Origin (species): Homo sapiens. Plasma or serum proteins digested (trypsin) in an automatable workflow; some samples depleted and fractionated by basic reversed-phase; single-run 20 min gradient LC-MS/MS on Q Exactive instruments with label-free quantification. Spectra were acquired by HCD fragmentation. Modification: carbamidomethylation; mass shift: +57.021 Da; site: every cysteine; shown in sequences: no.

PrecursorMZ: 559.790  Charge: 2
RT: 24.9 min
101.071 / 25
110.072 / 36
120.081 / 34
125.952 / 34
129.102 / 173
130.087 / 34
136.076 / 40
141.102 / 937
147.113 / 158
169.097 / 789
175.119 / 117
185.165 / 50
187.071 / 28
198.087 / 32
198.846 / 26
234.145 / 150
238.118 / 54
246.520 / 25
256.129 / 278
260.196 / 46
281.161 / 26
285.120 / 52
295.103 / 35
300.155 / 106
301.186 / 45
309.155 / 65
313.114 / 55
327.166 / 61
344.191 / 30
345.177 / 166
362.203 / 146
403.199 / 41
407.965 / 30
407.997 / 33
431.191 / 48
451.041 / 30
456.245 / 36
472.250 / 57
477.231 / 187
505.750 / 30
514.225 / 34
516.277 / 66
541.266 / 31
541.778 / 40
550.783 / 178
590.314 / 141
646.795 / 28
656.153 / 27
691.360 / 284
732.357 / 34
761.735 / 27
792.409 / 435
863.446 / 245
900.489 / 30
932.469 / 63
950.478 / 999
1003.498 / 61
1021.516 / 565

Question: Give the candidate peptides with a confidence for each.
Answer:
* PASATTLDQSK (prob. 0.99)

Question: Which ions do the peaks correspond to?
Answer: y1 at 147.113, y2 at 234.145, y3 at 362.203, y4 at 477.231, y5 at 590.314, y6 at 691.360, y7 at 792.409, y8 at 863.446, y9 at 950.478, y10 at 1021.516, b2 at 169.097, b3 at 256.129, b4 at 327.166, y1-H2O at 129.102, y1-NH3 at 130.087, y3-H2O at 344.191, y3-NH3 at 345.177, y9-H2O at 932.469, y10-H2O at 1003.498, b3-H2O at 238.118, b4-H2O at 309.155, a2 at 141.102, prec-H2O++ at 550.783, imm Q at 101.071

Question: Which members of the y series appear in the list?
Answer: y1, y2, y3, y4, y5, y6, y7, y8, y9 and y10.

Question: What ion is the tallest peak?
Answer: Assignment for m/z 950.478: y9, i.e. the last 9 residues (SATTLDQSK), charge 1+.

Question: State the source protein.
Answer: Aminopeptidase N (ANPEP, P15144), residues 59 to 69.